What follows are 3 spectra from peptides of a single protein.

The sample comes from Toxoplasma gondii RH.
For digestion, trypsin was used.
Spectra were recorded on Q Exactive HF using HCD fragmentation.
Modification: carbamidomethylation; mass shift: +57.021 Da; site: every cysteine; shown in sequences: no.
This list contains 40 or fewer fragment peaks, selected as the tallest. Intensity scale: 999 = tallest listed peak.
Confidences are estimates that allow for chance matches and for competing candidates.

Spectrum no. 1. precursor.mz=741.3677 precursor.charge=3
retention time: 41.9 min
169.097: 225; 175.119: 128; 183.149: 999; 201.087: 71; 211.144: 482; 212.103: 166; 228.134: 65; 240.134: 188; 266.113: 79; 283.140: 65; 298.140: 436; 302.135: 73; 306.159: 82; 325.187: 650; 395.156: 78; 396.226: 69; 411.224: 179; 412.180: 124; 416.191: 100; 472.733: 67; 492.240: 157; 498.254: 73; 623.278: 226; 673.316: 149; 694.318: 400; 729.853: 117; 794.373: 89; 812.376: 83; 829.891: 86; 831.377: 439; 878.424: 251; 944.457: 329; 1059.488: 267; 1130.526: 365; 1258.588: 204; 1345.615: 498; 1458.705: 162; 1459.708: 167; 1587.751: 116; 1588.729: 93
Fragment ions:
* 169.097 = int AP
* 175.119 = y1
* 183.149 = int PI-CO
* 201.087 = int AE
* 211.144 = int PI
* 212.103 = int NP
* 228.134 = int IN
* 240.134 = b3
* 283.140 = int NPA
* 298.140 = int PAE
* 306.159 = y2
* 325.187 = int PIN
* 396.226 = int APIN
* 411.224 = int PAEL
* 416.191 = y6^2
* 472.733 = y7^2
* 492.240 = y3
* 498.254 = int PAELS
* 623.278 = y4
* 673.316 = y11^2
* 694.318 = y5
* 729.853 = y12^2
* 794.373 = y13^2
* 829.891 = y14^2
* 831.377 = y6
* 878.424 = y15^2
* 944.457 = y7
* 1059.488 = y8
* 1130.526 = y9
* 1258.588 = y10
* 1345.615 = y11
* 1458.705 = y12
* 1459.708 = y12 iso1
* 1587.751 = y13
Candidate: AAPINPAELSQADIHAMWMR (firm)

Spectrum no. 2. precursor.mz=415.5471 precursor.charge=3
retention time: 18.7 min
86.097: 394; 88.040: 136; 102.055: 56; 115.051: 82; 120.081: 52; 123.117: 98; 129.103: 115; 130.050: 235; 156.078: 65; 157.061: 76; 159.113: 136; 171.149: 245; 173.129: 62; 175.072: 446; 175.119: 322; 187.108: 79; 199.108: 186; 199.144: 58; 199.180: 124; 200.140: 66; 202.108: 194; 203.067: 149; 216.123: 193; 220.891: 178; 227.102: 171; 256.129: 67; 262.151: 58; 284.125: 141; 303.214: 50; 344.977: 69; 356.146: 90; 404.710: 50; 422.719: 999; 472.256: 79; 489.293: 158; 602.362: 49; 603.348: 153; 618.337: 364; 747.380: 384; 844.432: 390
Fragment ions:
* 88.040 = a1
* 102.055 = Imm-E
* 159.113 = int SV-CO
* 171.149 = int VV-CO
* 175.072 = a2
* 175.119 = y1
* 187.108 = int SV
* 199.108 = int PE-CO
* 199.144 = int VV
* 203.067 = b2
* 227.102 = int PE
* 284.125 = b3-H2O
* 303.214 = y2
* 356.146 = int PEE
* 422.719 = y6^2
* 472.256 = y7^2
* 489.293 = y3
* 618.337 = y4
* 747.380 = y5
* 844.432 = y6
Candidate: DSVVPEEWKR (firm)

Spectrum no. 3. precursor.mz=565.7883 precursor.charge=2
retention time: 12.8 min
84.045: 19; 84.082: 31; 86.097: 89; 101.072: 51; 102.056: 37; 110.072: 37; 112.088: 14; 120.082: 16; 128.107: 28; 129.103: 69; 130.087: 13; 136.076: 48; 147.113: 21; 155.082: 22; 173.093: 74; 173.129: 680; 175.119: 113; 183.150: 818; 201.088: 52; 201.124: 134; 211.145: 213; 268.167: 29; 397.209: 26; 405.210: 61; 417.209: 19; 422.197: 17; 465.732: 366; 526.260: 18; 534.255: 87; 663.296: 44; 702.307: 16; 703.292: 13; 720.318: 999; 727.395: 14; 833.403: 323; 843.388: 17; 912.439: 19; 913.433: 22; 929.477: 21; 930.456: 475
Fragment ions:
* 84.045 = Imm-E-H2O
* 86.097 = Imm-L/I
* 102.056 = Imm-E
* 112.088 = Imm-R-NH3
* 173.129 = a2
* 175.119 = y1
* 183.150 = int PI-CO
* 201.124 = b2
* 211.145 = int PI
* 268.167 = int PIG
* 397.209 = int PIGE
* 405.210 = y3
* 417.209 = y7^2
* 465.732 = y8^2
* 534.255 = y4
* 663.296 = y5
* 702.307 = y6-H2O
* 703.292 = y6-NH3
* 720.318 = y6
* 833.403 = y7
* 912.439 = y8-H2O
* 913.433 = y8-NH3
* 930.456 = y8
Candidate: TVPIGEETER (firm)

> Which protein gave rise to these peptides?
Alveolin domain containing intermediate filament IMC1 (BN1205_024030, A0A0F7V263).

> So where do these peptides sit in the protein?
TVPIGEETER (80-89), DSVVPEEWKR (218-227), AAPINPAELSQADIHAMWMR (420-439).

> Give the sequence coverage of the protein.
7% coverage, from 40 of 609 residues.